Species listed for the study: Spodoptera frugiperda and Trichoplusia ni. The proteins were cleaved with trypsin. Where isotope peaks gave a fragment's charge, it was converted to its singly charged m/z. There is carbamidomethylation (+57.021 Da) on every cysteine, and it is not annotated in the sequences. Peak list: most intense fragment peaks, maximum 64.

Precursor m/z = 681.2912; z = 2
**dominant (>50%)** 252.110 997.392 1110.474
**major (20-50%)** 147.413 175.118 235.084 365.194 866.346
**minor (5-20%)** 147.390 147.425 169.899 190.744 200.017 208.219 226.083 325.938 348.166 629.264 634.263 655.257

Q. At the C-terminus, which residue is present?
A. The residue is arginine (R).

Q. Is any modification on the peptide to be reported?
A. No modification to report.

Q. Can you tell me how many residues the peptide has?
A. 11 residues in total.

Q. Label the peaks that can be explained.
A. 997.392 -> y8, 1110.474 -> y9, 252.110 -> b2, 866.346 -> y7, 235.084 -> b2-NH3, 365.194 -> b3, 175.118 -> y1, 634.263 -> y5, 348.166 -> b3-NH3

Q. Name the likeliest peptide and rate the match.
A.
* NHLMTMCPSDR | firm

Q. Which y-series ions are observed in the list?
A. y1, y5, y7, y8 and y9.

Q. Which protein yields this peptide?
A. Eukaryotic translation initiation factor 2D (LOC113502877, A0A7E5WI95, Trichoplusia ni), residues 323 to 333.

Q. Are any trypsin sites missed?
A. None were missed.

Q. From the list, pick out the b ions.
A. b2 and b3.